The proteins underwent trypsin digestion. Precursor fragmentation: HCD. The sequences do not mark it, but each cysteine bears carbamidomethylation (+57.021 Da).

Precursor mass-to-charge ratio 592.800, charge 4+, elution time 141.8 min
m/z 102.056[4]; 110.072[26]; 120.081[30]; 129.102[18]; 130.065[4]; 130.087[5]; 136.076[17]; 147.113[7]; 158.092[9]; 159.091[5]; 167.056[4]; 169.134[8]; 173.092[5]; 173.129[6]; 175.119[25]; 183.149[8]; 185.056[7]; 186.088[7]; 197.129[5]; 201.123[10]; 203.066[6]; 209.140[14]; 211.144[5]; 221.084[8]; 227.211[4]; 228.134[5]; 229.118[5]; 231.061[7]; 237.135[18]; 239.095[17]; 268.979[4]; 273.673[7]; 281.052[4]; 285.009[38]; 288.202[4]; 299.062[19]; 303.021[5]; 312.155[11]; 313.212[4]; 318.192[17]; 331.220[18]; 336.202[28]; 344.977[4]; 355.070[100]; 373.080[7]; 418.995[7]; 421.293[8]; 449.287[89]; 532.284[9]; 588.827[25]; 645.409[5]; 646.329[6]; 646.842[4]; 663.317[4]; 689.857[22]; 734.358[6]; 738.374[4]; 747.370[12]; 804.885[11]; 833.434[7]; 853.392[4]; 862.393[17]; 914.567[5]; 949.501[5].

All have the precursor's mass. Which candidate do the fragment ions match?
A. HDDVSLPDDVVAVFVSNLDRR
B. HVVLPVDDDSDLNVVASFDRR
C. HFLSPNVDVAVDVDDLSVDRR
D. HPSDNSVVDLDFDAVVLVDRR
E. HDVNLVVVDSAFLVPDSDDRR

Answer: B
How many b and y ions match? 4 for A, 13 for B, 2 for C, 2 for D and 2 for E.

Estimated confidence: very likely
Peak identities:
175.119	y1
331.220	y2
532.284	y9++
588.827	y10++
689.857	y12++
747.370	y13++
804.885	y14++
862.393	y15++
237.135	b2
336.202	b3
449.287	b4
273.673	b5++
645.409	b6
158.092	y1-NH3
313.212	y2-H2O
663.317	y5-NH3
734.358	y6-NH3
833.434	y7-NH3
853.392	y15-H2O++
318.192	b3-H2O
209.140	a2
421.293	a4
169.134	internal-PV-CO
183.149	internal-LP-CO
185.056	internal-DS-H2O
197.129	internal-PV
201.123	internal-DL-CO
203.066	internal-DS
211.144	internal-LP
228.134	internal-LN
229.118	internal-DL
231.061	internal-DD
312.155	internal-PVD
110.072	H immonium
120.081	F immonium